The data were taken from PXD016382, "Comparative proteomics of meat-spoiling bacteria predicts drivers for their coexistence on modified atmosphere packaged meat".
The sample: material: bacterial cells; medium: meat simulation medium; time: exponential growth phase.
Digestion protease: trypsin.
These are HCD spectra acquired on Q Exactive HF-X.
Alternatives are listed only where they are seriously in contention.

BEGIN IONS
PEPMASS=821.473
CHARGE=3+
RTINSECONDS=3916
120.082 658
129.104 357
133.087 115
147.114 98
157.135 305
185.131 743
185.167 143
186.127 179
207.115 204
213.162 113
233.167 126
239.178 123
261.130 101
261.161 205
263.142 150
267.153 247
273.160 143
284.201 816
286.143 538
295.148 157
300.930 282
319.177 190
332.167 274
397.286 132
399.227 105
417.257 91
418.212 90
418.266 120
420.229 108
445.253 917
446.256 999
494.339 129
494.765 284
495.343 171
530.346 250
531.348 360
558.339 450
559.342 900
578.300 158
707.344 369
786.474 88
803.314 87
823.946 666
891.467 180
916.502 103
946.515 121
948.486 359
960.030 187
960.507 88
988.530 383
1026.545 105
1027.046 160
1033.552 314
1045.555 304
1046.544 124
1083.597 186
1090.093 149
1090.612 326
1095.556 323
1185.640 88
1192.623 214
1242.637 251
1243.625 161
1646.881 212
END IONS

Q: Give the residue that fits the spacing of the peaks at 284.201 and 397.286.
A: The gap amounts to 113.085; the matching residue is leucine or isoleucine (L/I) at residue mass 113.084.

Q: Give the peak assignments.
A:
mz,ion
120.082,Imm-F
129.104,y1-H2O
147.114,y1
157.135,a2
185.131,b2
261.130,y2-NH3
273.160,internal SGK
284.201,b3
397.286,b4
420.229,internal FSGK
494.765,y9++
578.300,y5
707.344,y6
786.474,b15++
823.946,y15++
891.467,y8
916.502,y17++
960.030,y18++
988.530,y9
1033.552,y19++
1045.555,y10
1090.093,y20++
1192.623,y11
1646.881,y15

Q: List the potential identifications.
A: {"ALVLFSGKPPFLFGPALEVNSMK": 0.90}

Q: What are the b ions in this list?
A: b2, b3, b4 and b15.

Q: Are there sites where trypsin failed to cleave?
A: No site was missed.

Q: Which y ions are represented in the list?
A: y1, y5, y6, y8, y9, y10, y11, y15, y17, y18, y19 and y20.